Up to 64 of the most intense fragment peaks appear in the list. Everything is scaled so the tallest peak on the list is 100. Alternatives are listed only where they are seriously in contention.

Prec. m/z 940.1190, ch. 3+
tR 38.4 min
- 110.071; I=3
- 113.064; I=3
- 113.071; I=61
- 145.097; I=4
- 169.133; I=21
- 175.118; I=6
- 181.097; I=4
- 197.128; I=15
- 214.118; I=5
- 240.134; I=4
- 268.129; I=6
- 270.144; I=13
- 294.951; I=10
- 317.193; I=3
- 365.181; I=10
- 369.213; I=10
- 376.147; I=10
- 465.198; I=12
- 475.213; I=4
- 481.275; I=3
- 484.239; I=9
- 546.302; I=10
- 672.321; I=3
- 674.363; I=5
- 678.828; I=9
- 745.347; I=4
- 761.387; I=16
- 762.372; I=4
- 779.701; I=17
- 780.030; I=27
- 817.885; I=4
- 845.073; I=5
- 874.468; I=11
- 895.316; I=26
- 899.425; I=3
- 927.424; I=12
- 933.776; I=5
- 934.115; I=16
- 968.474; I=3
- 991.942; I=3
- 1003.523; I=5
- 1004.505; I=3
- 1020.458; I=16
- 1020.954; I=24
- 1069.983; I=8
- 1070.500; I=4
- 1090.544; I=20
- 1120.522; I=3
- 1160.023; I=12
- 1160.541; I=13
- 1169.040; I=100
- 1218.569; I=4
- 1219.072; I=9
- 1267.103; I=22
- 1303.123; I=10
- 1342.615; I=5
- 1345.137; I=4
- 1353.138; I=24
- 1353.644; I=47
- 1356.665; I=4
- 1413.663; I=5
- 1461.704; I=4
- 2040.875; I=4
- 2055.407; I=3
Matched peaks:
175.118  y1
317.193  y3
546.302  y6
674.363  y7
761.387  y8
874.468  y9
1003.523  y10
1090.544  y11
1356.665  y13
678.828  y13(2+)
1413.663  y14
927.424  y18(2+)
991.942  y19(2+)
1020.458  y20(2+)
1069.983  y21(2+)
1120.522  y22(2+)
1169.040  y23(2+)
1218.569  y24(2+)
1267.103  y25(2+)
845.073  y25(3+)
1353.138  y27(2+)
1160.023  y23-18(2+)
1160.541  y23-17(2+)
268.129  b3-18
365.181  b4-18
1004.505  b11-18
899.425  b18-18(2+)
934.115  p-18(3+)
169.133  internal PV-28
197.128  internal PV
214.118  internal AAA
270.144  internal TAP
369.213  internal TAPV
484.239  internal PTVGE
110.071  Imm-H
1020.954  y20(2+) 13C
1219.072  y24(2+) 13C
1353.644  y27(2+) 13C
Sequences that fit:
  (ac)-ATAPVPTVGEGYGYGHESELSQASAAAR (confidence 99%)
Modifications: acetylation on the N-terminus
Chemical formula: C121H184N34O44
Precursor error: +5.2 ppm
Protein match: RNA-binding protein 4 (RBM4, Q9BWF3)
Residues: 314-341
Residues the ladder does not order: T2-A3, G11-Y14, H16-E17, A23-A25

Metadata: The biological source of the sample is Homo sapiens. Digestion protease: trypsin. These are HCD spectra.